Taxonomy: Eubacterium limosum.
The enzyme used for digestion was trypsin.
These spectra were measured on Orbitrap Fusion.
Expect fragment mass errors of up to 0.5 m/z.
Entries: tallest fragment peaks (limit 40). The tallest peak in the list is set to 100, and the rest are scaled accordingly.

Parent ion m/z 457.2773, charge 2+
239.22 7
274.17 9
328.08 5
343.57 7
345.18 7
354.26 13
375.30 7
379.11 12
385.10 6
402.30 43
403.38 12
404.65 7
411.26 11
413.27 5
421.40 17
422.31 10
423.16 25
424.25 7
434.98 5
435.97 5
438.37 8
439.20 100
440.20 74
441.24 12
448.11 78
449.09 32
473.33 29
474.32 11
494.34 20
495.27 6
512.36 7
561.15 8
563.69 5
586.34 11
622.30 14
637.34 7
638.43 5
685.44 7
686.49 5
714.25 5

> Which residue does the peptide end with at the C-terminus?
That is arginine (R).

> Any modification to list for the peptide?
The answer is no.

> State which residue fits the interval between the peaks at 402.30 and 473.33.
Gap of 71.03 observed, consistent with residue mass 71.04 for alanine (A).

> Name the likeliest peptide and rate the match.
EVVLAGAVR
Probability: 0.99

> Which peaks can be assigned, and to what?
y2 at 274.17, y3 at 345.18, y4 at 402.30, y5 at 473.33, y6 at 586.34, y7 at 685.44, b3 at 328.08, b5 at 512.36, b4-H2O at 423.16, b5-H2O at 494.34, b7-H2O at 622.30, a4 at 413.27, p-H2O 2+ at 448.11, y4 isotope at 403.38, b4-H2O isotope at 424.25, y5 isotope at 474.32, b5-H2O isotope at 495.27

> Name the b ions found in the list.
b3 and b5.

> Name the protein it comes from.
Acetyl-CoA acetyltransferase (B2M23_01195, A0AAC9QRC8), residues 4 to 12.